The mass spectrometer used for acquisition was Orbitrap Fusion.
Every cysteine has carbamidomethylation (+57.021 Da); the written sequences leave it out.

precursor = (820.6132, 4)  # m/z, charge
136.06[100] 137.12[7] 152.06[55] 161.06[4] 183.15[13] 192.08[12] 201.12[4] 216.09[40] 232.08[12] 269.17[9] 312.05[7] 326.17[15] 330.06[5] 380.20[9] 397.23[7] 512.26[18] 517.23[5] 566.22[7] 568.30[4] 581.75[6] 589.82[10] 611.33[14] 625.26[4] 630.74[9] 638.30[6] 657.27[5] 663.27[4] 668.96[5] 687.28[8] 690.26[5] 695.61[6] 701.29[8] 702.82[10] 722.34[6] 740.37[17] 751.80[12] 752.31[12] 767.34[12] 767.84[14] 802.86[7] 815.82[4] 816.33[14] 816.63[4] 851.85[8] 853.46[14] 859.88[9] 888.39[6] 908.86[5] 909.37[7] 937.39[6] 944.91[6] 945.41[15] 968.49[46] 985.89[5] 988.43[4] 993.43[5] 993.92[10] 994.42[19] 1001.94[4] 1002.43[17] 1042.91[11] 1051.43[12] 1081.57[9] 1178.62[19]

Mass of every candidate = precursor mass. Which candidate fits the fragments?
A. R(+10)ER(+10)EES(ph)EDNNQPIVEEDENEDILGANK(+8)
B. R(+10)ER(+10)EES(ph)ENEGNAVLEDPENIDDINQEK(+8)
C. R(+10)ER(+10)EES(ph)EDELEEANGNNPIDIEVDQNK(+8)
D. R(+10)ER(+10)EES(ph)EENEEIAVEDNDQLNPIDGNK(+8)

C, i.e. R(+10)ER(+10)EES(ph)EDELEEANGNNPIDIEVDQNK(+8).

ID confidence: confident
Annotation: y1-H2O at 137.12, y2 at 269.17, internal-PID at 326.17, y3-NH3 at 380.20, y3 at 397.23, y4 at 512.26, b8-H3PO4++ at 517.23, b8++ at 566.22, internal-PIDIE at 568.30, b9-H3PO4++ at 581.75, y10++ at 589.82, y5 at 611.33, b15+++ at 625.26, b9++ at 630.74, b10-H3PO4++ at 638.30, b16+++ at 663.27, b10++ at 687.28, b17+++ at 701.29, b11-H3PO4++ at 702.82, y6 at 740.37, b11++ at 751.80, b11++ 13C at 752.31, b12-H3PO4++ at 767.34, b12-H3PO4++ 13C at 767.84, b13-H3PO4++ at 802.86, b12++ at 816.33, b13++ at 851.85, y7 at 853.46, b14-H3PO4++ at 859.88, b15-H3PO4++ at 888.39, b14++ at 908.86, b14++ 13C at 909.37, b15++ at 937.39, b16-H3PO4++ at 945.41, y8 at 968.49, b16-NH3++ at 985.89, b16++ at 994.42, b17-H3PO4++ at 1002.43, b17-NH3++ at 1042.91, b17++ at 1051.43, y9 at 1081.57, y10 at 1178.62